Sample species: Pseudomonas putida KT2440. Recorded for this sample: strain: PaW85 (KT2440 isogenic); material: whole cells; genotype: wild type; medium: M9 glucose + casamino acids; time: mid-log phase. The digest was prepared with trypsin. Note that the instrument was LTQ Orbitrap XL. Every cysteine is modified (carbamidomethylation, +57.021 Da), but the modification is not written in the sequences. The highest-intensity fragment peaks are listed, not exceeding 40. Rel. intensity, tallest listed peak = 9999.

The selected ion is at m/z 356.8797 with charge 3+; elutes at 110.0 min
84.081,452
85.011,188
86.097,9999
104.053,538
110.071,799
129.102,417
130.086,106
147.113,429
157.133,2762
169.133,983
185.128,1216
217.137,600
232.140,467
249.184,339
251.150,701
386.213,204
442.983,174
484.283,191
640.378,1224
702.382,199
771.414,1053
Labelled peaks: 84.081 = imm. K-NH3; 86.097 = imm. L/I; 104.053 = imm. M; 110.071 = imm. H; 129.102 = y1-H2O+; 130.086 = y1-NH3+; 147.113 = y1+; 157.133 = a2+; 185.128 = b2+; 386.213 = y7++; 484.283 = y4+; 640.378 = y6+; 771.414 = y7+
Best match: LALMGVHSLK
Confidence: confident, 99%
Matched intensity: 84%
Cleavages seen: 5 of 9
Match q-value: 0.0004
Protein match: Peptidase (yegQ, Q88KT3)
Position in protein: 255-264
Residues whose order the peaks leave open: L1-A2, G5-V6, H7-L9